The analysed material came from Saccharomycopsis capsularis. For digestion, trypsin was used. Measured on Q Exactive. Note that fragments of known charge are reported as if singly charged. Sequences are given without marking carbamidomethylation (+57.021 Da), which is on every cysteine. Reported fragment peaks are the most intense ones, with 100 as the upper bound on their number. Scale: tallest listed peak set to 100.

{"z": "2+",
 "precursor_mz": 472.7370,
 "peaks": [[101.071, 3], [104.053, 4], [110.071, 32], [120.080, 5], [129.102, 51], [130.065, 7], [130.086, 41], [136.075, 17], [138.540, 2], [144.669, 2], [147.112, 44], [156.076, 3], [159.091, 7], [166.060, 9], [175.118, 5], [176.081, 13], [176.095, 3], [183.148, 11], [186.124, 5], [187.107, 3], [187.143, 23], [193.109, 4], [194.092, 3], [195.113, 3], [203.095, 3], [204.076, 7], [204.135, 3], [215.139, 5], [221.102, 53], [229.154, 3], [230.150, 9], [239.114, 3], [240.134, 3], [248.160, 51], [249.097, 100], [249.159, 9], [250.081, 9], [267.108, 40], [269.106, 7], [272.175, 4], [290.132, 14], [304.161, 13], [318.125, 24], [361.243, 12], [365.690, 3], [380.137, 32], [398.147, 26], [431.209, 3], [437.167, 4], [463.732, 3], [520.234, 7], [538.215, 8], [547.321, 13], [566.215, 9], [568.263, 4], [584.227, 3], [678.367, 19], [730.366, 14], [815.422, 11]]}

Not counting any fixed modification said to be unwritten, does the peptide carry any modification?
No, nothing to report.

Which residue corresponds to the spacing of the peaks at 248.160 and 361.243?
The observed gap, 113.083, agrees with the residue mass of leucine or isoleucine (L/I), 113.084.

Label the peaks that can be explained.
- immonium M, 104.053
- immonium H, 110.071
- y(1)-H2O, 129.102
- y(1)-NH3, 130.086
- y(1), 147.112
- immonium W, 159.091
- int(LT-CO), 187.143
- int(LT), 215.139
- y(2)-H2O, 230.150
- a(2), 239.114
- y(2), 248.160
- b(2)-H2O, 249.097
- b(2), 267.108
- int(HM), 269.106
- int(MW-CO), 290.132
- int(MW), 318.125
- y(3), 361.243
- b(3)-H2O, 380.137
- b(3), 398.147
- int(MWL), 431.209
- prec-H2O^2+, 463.732
- y(4), 547.321
- b(4)-H2O, 566.215
- b(4), 584.227
- y(5), 678.367
- y(6), 815.422

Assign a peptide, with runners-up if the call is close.
EHMWLTK (99%)

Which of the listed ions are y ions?
y1, y2, y3, y4, y5 and y6.

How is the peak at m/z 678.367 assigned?
That's y(5) at m/z 678.367, in other words the last 5 residues (MWLTK), charge 1+.